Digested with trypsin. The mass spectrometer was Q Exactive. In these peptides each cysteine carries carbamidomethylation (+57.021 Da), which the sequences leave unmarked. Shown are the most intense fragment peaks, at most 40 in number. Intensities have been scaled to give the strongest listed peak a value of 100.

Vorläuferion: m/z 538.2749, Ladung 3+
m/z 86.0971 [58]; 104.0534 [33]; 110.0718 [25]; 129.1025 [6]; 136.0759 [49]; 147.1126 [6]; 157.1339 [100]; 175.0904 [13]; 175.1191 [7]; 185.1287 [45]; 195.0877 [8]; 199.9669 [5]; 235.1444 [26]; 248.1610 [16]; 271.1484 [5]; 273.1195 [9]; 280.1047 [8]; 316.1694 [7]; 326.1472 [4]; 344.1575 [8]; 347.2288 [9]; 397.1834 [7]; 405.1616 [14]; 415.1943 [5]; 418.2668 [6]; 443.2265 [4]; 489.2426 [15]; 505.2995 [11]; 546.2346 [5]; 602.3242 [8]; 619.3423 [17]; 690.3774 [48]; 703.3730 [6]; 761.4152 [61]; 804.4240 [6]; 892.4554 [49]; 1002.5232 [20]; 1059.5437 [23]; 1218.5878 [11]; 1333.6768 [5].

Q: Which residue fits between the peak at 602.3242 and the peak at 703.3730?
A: The distance between the peaks is 101.0488, which fits the residue mass of threonine (T), 101.0477.

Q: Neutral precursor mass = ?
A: 1611.803 Da, obtained as 3 × (m/z − 1.00728).

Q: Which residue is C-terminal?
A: The residue is arginine (R).

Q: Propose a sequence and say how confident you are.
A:
- VYPGHGPTTTIANER (prob. 99%)

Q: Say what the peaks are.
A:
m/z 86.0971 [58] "immonium L/I"; 104.0534 [33] "?"; 110.0718 [25] "immonium H"; 129.1025 [6] "?"; 136.0759 [49] "immonium Y"; 147.1126 [6] "?"; 157.1339 [100] "?"; 175.0904 [13] "?"; 175.1191 [7] "y1"; 185.1287 [45] "?"; 195.0877 [8] "?"; 199.9669 [5] "?"; 235.1444 [26] "a2"; 248.1610 [16] "?"; 271.1484 [5] "?"; 273.1195 [9] "?"; 280.1047 [8] "?"; 316.1694 [7] "?"; 326.1472 [4] "?"; 344.1575 [8] "?"; 347.2288 [9] "?"; 397.1834 [7] "?"; 405.1616 [14] "?"; 415.1943 [5] "?"; 418.2668 [6] "?"; 443.2265 [4] "?"; 489.2426 [15] "y4"; 505.2995 [11] "?"; 546.2346 [5] "?"; 602.3242 [8] "y5"; 619.3423 [17] "?"; 690.3774 [48] "?"; 703.3730 [6] "y6"; 761.4152 [61] "?"; 804.4240 [6] "y7"; 892.4554 [49] "?"; 1002.5232 [20] "y9"; 1059.5437 [23] "y10"; 1218.5878 [11] "?"; 1333.6768 [5] "?".
Likely co-fragmented peptide: AIMAANSAVTK, charge 2, m/z 538.79; its peaks: y1 147.1126, b2 185.1287, y2 248.1610, b3 316.1694, y3 347.2288, y4 418.2668, y5 505.2995, y6 619.3423, y7 690.3774, y8 761.4152, y9 892.4554